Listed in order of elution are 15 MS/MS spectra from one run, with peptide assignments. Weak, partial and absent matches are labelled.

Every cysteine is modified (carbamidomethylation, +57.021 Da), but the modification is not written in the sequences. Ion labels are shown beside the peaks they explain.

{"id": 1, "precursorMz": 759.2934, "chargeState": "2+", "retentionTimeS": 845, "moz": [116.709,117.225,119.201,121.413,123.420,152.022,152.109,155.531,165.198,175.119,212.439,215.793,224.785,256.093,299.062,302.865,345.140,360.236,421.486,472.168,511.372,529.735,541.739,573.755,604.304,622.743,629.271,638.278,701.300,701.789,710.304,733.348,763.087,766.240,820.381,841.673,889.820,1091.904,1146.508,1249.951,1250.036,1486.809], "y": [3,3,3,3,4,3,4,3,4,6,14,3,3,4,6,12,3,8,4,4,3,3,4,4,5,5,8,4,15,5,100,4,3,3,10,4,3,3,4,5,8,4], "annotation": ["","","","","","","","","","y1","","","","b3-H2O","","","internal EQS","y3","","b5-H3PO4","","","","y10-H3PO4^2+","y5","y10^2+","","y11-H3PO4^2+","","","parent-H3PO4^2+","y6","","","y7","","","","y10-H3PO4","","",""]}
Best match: GSES[Phospho]EQSEEDGKR, very high
Monoisotopic mass: 1516.5679 Da
Mass error: +2.9 ppm
Backbone bonds with an ion: 6 of 12
Observed mass: 1516.572 Da
Residues whose order the peaks leave open: G1-E3, S4-Q6, E9-D10, G11-K12

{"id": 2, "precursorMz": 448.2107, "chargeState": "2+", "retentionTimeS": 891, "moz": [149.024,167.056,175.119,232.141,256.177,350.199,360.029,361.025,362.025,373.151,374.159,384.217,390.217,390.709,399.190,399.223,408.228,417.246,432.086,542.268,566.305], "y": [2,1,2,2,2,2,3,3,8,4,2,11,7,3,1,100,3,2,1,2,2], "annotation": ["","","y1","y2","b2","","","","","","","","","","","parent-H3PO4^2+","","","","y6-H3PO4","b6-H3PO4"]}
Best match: RVPGSS[Phospho]GR, low; or RVPGS[Phospho]SGR, low
Observed mass: 894.407 Da

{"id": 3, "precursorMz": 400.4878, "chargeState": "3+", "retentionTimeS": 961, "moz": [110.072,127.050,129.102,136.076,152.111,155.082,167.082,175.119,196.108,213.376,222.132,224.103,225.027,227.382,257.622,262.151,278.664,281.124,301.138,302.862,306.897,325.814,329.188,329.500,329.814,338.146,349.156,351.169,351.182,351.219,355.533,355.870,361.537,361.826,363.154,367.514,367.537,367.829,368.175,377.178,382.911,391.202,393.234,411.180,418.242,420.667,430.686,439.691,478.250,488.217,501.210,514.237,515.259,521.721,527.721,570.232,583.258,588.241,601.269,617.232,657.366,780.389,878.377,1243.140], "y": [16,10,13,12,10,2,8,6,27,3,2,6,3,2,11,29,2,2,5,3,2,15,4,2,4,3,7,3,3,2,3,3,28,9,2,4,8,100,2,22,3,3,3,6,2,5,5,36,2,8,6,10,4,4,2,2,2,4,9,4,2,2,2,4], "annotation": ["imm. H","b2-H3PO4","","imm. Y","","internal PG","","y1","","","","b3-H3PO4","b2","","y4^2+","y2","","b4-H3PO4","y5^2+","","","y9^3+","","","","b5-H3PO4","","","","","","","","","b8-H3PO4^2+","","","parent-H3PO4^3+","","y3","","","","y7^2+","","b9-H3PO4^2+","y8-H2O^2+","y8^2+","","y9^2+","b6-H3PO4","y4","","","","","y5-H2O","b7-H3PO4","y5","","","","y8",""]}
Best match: GS[Phospho]PGGYSHDSR, very high
Monoisotopic mass: 1198.4404 Da
Mass error: +0.9 ppm
Backbone bonds with an ion: 8 of 10
Observed mass: 1198.442 Da
Residues whose order the peaks leave open: G1-S2, G5-Y6

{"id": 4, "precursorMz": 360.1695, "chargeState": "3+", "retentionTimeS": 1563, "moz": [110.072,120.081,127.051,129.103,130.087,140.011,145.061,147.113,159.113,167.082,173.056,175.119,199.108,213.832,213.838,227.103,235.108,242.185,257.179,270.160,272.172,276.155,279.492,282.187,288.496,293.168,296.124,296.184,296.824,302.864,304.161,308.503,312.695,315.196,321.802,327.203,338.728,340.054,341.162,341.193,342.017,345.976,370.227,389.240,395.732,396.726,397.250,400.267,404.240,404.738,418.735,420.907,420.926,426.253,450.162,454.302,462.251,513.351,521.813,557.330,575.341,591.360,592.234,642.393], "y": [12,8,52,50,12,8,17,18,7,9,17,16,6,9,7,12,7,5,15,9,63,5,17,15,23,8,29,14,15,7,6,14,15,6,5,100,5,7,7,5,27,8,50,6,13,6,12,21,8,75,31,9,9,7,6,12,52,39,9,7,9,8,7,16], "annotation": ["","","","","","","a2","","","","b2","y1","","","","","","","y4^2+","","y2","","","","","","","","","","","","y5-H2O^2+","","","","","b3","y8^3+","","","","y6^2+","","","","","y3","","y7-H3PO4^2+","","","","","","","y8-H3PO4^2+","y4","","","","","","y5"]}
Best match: GDS[Phospho]PELKPR, very high
Monoisotopic mass: 1077.4856 Da
Mass error: +1.0 ppm
Backbone bonds with an ion: 8 of 8
Observed mass: 1077.487 Da
Residues whose order the peaks leave open: none

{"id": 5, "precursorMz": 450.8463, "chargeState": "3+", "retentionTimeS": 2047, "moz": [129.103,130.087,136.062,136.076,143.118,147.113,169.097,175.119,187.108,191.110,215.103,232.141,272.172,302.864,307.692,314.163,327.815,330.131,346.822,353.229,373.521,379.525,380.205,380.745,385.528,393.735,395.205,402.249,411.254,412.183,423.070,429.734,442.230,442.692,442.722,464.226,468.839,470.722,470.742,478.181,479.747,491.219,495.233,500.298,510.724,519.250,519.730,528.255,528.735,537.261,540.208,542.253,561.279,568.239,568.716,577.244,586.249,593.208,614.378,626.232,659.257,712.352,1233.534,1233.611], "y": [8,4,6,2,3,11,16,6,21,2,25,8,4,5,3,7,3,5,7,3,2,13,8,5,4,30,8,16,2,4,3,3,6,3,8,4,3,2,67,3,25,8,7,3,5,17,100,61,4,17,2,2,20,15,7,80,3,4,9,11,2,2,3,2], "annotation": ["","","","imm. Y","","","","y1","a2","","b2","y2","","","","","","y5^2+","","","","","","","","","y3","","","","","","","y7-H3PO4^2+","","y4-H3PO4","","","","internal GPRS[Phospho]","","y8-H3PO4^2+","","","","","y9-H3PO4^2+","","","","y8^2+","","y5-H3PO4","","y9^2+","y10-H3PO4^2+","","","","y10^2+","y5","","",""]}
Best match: VDGPRS[Phospho]PS[Phospho]YGR, very high
Monoisotopic mass: 1349.5166 Da
Mass error: +0.3 ppm
Backbone bonds with an ion: 7 of 10
Observed mass: 1349.517 Da
Residues whose order the peaks leave open: P4-S6, P7-S8

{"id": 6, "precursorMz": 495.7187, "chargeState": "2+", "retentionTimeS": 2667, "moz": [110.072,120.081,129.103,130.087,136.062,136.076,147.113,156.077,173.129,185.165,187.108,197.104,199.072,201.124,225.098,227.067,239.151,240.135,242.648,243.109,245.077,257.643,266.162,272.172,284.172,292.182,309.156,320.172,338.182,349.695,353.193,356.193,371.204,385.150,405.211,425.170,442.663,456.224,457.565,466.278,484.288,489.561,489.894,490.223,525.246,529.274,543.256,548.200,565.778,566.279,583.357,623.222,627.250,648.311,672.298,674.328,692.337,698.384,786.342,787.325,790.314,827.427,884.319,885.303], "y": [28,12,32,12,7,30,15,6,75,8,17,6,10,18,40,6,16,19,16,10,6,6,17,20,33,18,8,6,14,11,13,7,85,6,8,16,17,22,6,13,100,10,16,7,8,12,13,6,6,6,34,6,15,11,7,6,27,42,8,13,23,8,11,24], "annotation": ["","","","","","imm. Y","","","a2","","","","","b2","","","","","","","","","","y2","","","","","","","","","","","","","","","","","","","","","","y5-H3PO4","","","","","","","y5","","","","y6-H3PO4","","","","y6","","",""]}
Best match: SLYSTS[Phospho]PR, moderate; or SLYS[Phospho]TSPR, very low; or SLYST[Phospho]SPR, very low
Observed mass: 989.423 Da

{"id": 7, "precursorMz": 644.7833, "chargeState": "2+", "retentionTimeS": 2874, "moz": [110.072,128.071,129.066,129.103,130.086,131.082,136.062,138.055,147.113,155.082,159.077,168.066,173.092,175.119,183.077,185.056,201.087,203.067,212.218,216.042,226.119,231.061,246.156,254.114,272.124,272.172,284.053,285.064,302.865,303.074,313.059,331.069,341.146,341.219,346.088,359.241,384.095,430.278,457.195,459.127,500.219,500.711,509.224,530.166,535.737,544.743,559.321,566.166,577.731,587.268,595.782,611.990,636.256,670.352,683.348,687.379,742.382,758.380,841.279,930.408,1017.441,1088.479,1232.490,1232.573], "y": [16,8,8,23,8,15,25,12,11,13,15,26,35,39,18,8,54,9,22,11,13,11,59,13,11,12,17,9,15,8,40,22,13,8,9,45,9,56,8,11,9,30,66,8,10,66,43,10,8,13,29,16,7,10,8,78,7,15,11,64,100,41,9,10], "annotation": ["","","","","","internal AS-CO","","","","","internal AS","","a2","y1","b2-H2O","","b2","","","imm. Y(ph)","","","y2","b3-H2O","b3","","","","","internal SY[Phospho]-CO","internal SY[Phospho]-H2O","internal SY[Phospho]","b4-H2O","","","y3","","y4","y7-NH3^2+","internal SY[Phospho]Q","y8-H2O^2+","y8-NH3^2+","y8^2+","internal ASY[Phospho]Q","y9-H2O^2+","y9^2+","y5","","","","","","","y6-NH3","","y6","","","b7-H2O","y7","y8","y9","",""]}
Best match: EAASY[Phospho]QEALAR, very high
Monoisotopic mass: 1287.5496 Da
Mass error: +1.9 ppm
Backbone bonds with an ion: 9 of 10
Observed mass: 1287.552 Da
Residues whose order the peaks leave open: E1-A2

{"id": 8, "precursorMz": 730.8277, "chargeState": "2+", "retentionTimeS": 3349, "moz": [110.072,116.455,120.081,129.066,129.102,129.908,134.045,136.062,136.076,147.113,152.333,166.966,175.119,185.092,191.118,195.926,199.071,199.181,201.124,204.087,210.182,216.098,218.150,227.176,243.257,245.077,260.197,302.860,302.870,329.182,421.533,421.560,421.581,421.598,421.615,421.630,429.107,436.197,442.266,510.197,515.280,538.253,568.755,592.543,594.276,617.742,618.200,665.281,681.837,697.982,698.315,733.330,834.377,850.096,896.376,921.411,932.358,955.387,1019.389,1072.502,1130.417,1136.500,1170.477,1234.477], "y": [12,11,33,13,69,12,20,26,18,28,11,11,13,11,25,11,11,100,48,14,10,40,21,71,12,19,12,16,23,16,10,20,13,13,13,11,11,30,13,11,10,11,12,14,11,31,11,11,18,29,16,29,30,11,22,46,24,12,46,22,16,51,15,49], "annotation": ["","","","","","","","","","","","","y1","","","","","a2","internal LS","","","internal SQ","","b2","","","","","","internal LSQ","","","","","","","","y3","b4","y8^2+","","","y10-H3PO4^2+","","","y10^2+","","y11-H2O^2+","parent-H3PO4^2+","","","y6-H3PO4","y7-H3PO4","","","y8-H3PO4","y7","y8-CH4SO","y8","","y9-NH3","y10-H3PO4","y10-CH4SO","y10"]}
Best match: ILSQSTDS[Phospho]LNM[Oxidation]R, high
Monoisotopic mass: 1459.6378 Da
Mass error: +2.1 ppm
Backbone bonds with an ion: 5 of 11
Observed mass: 1459.641 Da
Residues whose order the peaks leave open: S3-Q4, T6-L9, N10-M11

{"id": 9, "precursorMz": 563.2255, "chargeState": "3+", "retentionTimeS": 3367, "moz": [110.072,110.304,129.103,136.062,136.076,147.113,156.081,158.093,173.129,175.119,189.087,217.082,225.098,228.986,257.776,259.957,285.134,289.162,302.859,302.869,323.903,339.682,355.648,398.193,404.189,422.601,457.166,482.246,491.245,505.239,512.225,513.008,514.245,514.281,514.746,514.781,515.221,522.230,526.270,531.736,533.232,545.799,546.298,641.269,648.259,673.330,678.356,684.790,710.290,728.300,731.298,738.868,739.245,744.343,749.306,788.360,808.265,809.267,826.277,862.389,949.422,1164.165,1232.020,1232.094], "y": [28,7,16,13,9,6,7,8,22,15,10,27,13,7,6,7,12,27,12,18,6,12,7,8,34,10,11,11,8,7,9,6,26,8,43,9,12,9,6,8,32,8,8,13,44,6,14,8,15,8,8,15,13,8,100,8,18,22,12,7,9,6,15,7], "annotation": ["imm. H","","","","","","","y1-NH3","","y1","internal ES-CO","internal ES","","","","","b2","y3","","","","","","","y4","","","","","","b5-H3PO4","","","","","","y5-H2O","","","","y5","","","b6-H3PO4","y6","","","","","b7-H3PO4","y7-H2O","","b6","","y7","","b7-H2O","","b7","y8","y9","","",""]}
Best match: HFGS[Phospho]TESITDEDGGR, moderate; or HFGST[Phospho]ESITDEDGGR, very low
Observed mass: 1686.655 Da

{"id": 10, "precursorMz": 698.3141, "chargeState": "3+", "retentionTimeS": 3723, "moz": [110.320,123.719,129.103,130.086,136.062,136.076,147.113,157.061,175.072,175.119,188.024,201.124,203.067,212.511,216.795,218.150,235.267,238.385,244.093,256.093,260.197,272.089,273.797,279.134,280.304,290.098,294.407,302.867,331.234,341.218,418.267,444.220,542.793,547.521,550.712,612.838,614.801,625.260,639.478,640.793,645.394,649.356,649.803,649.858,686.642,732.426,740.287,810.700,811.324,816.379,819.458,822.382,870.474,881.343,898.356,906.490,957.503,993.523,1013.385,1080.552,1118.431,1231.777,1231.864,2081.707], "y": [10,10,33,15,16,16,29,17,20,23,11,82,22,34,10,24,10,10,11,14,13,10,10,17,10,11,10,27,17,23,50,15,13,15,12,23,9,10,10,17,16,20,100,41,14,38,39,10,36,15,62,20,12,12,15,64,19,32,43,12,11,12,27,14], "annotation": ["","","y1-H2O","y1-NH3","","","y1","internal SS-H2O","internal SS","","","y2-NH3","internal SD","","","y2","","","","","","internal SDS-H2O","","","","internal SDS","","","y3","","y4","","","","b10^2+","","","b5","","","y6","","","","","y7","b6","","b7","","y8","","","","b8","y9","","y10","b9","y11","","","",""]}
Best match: KS[Phospho]SELDASDSSSSSNLSLAK, low; or KSS[Phospho]ELDASDSSSSSNLSLAK, low
Observed mass: 2091.920 Da

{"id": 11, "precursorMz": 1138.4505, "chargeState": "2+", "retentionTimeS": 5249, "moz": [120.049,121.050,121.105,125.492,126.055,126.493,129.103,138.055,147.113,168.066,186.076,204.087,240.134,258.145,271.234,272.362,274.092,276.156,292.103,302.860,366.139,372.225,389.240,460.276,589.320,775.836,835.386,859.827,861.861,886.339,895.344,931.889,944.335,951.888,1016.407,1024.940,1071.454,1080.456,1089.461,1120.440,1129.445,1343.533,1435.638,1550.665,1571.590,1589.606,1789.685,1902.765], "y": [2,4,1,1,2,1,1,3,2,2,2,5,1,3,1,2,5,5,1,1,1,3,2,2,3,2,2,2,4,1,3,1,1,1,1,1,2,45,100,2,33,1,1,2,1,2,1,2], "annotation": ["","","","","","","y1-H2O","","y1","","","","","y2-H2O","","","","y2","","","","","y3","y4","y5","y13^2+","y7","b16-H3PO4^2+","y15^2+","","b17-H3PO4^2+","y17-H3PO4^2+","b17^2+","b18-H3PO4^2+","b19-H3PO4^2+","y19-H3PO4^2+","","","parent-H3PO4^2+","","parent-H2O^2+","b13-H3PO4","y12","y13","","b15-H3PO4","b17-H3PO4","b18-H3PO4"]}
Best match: ESVAS[Phospho]GDDRAEEDMDEAIEK, high; or ES[Phospho]VASGDDRAEEDMDEAIEK, very low
Monoisotopic mass: 2274.8835 Da
Mass error: +1.3 ppm
Backbone bonds with an ion: 9 of 19
Observed mass: 2274.886 Da
Residues whose order the peaks leave open: E1-S5, G6-D7, R9-D13, M14-D15

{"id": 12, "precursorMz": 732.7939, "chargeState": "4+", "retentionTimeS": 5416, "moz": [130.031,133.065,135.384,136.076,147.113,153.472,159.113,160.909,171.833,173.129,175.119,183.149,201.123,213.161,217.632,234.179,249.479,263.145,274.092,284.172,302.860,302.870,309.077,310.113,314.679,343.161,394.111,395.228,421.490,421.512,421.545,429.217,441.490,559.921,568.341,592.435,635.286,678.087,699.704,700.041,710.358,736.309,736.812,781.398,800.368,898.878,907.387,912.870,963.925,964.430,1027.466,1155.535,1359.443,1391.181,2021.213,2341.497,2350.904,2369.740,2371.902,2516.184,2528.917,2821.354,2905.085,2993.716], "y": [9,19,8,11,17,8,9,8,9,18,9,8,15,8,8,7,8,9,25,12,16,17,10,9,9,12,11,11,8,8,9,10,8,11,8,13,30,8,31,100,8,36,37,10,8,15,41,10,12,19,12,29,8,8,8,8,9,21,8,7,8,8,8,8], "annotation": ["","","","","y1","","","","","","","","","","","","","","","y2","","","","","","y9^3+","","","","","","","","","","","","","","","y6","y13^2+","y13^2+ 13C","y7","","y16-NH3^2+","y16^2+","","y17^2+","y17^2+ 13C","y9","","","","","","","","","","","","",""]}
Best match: M[Oxidation]NCS[Phospho]PTSQIDNIGEEEMDASTTHHK, moderate; or M[Oxidation]NCSPT[Phospho]SQIDNIGEEEMDASTTHHK, very low
Observed mass: 2927.146 Da

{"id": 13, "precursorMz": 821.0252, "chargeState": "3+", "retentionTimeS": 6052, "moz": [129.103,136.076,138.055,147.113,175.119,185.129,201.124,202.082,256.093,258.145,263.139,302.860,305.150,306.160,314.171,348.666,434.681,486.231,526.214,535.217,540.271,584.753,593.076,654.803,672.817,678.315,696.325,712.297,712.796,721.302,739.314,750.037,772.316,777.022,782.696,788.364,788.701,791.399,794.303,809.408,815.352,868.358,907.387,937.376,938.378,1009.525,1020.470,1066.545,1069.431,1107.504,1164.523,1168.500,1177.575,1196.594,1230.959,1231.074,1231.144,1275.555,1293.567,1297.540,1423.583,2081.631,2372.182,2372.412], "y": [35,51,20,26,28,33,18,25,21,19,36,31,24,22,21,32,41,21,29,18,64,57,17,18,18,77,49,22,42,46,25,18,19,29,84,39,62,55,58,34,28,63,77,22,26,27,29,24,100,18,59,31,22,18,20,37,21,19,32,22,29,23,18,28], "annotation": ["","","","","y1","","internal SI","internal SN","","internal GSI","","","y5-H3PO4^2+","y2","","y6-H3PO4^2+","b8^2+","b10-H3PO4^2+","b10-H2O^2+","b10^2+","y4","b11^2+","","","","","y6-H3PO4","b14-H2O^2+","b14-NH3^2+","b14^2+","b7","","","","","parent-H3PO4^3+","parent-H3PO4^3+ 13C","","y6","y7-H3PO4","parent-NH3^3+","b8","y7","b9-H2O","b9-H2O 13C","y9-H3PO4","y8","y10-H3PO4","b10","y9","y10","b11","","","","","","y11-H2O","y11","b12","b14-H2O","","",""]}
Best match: RSSAGS[Phospho]LESNVEGSIISS[Phospho]PHMR, very low; or RSS[Phospho]AGSLESNVEGSIISS[Phospho]PHMR, very low; or RS[Phospho]SAGSLESNVEGSIISS[Phospho]PHMR, very low
Observed mass: 2460.054 Da

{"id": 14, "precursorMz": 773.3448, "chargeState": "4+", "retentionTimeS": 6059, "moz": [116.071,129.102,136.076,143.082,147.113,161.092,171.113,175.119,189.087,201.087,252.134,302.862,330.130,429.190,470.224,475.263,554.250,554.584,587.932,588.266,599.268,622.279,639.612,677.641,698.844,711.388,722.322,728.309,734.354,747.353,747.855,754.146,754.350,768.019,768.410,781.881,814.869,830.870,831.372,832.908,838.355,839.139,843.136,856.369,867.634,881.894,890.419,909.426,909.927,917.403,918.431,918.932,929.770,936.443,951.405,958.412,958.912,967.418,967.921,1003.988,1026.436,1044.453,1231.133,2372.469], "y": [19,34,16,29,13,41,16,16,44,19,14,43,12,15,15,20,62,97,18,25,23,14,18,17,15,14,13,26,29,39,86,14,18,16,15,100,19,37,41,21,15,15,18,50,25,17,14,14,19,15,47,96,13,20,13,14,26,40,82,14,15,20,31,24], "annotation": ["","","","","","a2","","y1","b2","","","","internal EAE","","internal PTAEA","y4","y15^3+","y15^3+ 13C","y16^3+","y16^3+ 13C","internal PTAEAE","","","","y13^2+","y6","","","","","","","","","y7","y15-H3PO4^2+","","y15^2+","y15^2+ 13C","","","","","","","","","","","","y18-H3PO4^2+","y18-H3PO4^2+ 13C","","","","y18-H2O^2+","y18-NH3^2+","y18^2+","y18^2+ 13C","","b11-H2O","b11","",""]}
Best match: STPTAEAEEAGIGDTPS[Phospho]LEDEAAGHVTQAR, high
Monoisotopic mass: 3089.3463 Da
Mass error: +1.2 ppm
Backbone bonds with an ion: 10 of 29
Observed mass: 3089.350 Da
Residues whose order the peaks leave open: S1-T2, P3-G11, G13-D14, P16-S17, L18-A23, H25-V26, T27-A29

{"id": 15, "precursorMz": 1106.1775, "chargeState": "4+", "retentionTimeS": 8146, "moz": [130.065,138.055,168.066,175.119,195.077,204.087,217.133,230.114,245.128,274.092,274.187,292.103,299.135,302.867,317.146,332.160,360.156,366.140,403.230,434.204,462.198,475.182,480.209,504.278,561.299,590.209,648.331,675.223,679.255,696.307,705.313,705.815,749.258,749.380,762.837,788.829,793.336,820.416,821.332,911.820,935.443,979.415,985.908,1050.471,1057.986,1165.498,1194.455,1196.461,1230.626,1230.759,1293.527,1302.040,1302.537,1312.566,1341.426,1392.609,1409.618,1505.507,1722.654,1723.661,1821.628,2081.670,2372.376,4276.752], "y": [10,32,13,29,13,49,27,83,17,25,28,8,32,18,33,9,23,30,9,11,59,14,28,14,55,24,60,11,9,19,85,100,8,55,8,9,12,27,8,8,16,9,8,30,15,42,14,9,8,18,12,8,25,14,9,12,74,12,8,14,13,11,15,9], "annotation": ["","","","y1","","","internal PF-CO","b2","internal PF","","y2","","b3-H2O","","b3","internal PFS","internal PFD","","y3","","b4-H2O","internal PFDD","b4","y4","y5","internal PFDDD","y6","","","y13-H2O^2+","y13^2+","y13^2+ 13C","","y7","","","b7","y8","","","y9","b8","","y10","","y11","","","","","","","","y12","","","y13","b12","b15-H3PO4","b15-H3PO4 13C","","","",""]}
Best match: TQSYPTDWS[Phospho]DDESNNPFSSTDANGDSNPFDDDATSGTEVR, very low; or TQSYPTDWSDDES[Phospho]NNPFSSTDANGDSNPFDDDATSGTEVR, very low; or TQSYPTDWSDDESNNPFS[Phospho]STDANGDSNPFDDDATSGTEVR, very low; or TQSYPTDWSDDESNNPFSS[Phospho]TDANGDSNPFDDDATSGTEVR, very low
Observed mass: 4420.681 Da

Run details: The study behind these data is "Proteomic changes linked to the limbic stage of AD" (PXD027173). Biological source: Homo sapiens. Sample details: material: brain tissue, entorhinal cortex; clinical group: Alzheimer's disease (Braak stage III-IV); extract: Fe(III)-IMAC phosphopeptide enrichment. Proteolysis: trypsin. Instrument used: Q Exactive HF. Fragmentation used: HCD.